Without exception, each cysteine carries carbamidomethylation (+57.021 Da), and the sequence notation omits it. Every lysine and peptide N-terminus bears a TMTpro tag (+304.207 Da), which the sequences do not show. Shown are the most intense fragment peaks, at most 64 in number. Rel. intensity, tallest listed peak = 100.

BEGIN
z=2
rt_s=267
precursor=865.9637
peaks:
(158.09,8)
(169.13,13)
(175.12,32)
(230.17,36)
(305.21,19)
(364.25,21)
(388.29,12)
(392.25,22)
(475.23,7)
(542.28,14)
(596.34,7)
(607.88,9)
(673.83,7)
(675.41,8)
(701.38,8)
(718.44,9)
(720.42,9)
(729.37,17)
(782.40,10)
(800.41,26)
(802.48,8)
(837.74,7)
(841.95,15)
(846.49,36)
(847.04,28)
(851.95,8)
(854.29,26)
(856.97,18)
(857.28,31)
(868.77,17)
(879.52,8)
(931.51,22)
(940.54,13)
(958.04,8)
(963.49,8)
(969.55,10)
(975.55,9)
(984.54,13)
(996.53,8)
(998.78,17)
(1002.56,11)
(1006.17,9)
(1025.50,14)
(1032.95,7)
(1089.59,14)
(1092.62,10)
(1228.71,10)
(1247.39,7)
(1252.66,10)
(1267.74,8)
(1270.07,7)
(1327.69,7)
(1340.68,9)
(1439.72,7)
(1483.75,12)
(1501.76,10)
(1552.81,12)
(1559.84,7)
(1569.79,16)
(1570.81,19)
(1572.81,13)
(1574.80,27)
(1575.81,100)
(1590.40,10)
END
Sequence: SSYSAPVSSSLSVR (99%)
Modified residues: only the fixed ones
Molecular formula: C68[13C]7H124N18[15N]2O26
Monoisotopic mass: 1729.9171 Da
Share of listed intensity explained: 28%
Source protein: Neurofilament light polypeptide (NEFL, P07196)
Taxon: Homo sapiens
Neutral mass: 1729.913 Da
Termini: one end was not made by the enzyme
Peak annotations: 158.09 = y1-NH3, 175.12 = y1, 305.21 = intact tag, 364.25 = a1, 392.25 = b1, 701.38 = a4, 729.37 = b4, 782.40 = b5-H2O, 800.41 = b5, 856.97 = prec-H2O^2, 931.51 = y9, 984.54 = y10-H2O, 996.53 = b7, 1002.56 = y10, 1089.59 = y11, 1252.66 = y12, 1439.72 = b12-H2O

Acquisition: The sample was prepared from Homo sapiens. Experimental condition: run type: fraction series; material: spinal cord tissue; extract: high-pH reversed-phase peptide fraction; fraction: 86. Proteolytic enzyme: trypsin. Instrument used: Orbitrap Astral. Fragmentation used: HCD.